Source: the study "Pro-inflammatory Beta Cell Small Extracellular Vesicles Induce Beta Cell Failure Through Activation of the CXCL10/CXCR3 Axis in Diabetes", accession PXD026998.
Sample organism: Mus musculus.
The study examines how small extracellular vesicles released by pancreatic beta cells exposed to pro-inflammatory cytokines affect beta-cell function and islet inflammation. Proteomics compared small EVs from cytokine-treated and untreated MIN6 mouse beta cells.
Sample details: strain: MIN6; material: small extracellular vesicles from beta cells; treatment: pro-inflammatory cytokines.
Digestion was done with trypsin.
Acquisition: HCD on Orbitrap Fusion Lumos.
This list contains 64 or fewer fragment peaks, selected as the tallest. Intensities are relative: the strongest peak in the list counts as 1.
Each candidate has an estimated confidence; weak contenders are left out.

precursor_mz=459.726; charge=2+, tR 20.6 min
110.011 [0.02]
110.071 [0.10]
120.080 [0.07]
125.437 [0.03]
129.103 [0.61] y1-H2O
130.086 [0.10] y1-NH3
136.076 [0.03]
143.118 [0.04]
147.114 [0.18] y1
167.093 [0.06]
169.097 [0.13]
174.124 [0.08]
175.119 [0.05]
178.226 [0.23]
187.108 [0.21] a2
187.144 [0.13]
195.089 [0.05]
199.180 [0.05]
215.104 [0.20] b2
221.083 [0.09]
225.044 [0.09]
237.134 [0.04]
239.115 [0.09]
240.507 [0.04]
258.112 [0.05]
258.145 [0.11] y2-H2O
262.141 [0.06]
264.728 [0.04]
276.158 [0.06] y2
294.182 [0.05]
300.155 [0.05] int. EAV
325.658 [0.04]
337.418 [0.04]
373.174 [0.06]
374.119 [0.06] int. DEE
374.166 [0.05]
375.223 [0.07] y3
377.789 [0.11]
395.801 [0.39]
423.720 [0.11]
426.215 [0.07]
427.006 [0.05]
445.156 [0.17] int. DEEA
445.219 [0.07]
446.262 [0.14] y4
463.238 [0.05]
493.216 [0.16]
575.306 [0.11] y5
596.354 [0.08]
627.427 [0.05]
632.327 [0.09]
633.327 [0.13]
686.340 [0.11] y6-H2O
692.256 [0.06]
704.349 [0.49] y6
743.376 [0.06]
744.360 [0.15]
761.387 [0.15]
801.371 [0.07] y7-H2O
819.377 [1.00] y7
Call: VDEEAVEK
ID confidence: secure, 99%
Also possible: nothing close
Modified residues: none | Formula: C38H63N9O17 | Calculated mass: 917.4342 Da | Source protein: Tyrosine-protein kinase BAZ1B (Baz1b, Q9Z277) | Taxon: Mus musculus | Order not shown by the fragments: none